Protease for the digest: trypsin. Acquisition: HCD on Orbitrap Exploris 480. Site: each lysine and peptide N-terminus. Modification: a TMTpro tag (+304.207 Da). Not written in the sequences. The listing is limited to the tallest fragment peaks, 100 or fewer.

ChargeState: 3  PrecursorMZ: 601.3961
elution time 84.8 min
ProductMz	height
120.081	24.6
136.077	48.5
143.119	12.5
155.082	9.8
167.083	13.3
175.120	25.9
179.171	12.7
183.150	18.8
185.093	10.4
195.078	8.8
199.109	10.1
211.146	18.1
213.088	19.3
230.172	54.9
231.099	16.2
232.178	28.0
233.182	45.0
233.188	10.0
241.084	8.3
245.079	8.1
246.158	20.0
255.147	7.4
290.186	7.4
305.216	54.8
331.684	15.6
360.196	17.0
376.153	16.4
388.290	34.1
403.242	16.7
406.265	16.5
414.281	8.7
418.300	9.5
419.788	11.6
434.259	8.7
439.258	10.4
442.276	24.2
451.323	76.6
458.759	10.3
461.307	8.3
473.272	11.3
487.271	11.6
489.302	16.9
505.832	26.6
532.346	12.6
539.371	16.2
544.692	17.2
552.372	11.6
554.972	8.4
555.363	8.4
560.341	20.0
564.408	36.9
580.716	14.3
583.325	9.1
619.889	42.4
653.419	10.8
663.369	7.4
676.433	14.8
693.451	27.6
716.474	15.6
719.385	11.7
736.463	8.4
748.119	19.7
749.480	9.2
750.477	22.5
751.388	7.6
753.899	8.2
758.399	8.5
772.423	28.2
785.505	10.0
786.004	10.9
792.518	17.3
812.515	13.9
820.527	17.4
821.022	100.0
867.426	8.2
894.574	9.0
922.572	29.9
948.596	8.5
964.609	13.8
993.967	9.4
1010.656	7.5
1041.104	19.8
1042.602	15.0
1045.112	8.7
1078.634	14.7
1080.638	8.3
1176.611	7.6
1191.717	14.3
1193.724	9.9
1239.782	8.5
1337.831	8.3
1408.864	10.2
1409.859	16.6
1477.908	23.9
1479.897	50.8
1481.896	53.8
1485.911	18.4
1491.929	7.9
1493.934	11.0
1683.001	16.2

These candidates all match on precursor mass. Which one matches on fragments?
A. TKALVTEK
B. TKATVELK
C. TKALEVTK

Result: B, TKATVELK. Matching the b and y ions to the spectrum gives 5 for A, 12 for B and 6 for C.

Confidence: very strong, 98%
Ion assignments:
ion	m/z
y1 +K	451.323
y2 +L	564.408
y3 +E	693.451
y4 +V	792.518
y6 +AT	964.609
b1 +T	406.265
b2^2 +K	419.788
b4 +AT	1010.656
b4^2	505.832
b5^2 +V	555.363
b6^2 +E	619.889
b7^2 +L	676.433
tag ion	305.216